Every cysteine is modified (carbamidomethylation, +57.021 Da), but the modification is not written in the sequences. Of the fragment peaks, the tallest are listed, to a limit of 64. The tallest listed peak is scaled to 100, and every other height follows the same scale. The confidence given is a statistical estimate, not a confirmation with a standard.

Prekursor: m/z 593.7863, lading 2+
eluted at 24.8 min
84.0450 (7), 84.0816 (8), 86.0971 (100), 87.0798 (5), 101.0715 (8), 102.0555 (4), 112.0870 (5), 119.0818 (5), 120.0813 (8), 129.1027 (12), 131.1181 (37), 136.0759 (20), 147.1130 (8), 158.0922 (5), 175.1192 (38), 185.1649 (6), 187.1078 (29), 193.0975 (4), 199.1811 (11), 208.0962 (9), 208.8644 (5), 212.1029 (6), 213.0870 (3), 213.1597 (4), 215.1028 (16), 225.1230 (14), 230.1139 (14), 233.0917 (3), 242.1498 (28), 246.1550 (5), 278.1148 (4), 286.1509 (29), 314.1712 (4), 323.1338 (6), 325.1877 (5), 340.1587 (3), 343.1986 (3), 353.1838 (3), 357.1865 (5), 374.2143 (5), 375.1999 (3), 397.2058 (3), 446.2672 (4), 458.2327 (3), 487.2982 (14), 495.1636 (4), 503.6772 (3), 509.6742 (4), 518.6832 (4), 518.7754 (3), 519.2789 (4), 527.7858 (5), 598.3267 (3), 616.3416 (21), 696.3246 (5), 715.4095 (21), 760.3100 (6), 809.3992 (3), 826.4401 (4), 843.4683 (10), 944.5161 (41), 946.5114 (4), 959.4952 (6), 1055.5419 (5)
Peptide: DVVLSM[Oxidation]EYSK (high)
Modifications: oxidation on M6 | Theoretical neutral mass: 1185.5587 Da | Precursor mass error: -0.6 ppm | Share of listed intensity explained: 32% | Backbone bonds with an ion: 4 of 9 | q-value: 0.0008
Assignments:
147.1130,y1+
397.2058,y3+
215.1028,b2+
314.1712,b3+
129.1027,y1-H2O+
696.3246,y6-CH4SO+
809.3992,y7-CH4SO+
187.1078,a2+
84.0450,immonium E-H2O
84.0816,immonium K-NH3
86.0971,immonium L/I
102.0555,immonium E
136.0759,immonium Y

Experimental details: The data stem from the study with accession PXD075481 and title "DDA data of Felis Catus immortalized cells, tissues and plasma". Species: Felis catus. Proteolytic enzyme: trypsin. Precursors were fragmented using HCD; instrument: Q Exactive HF.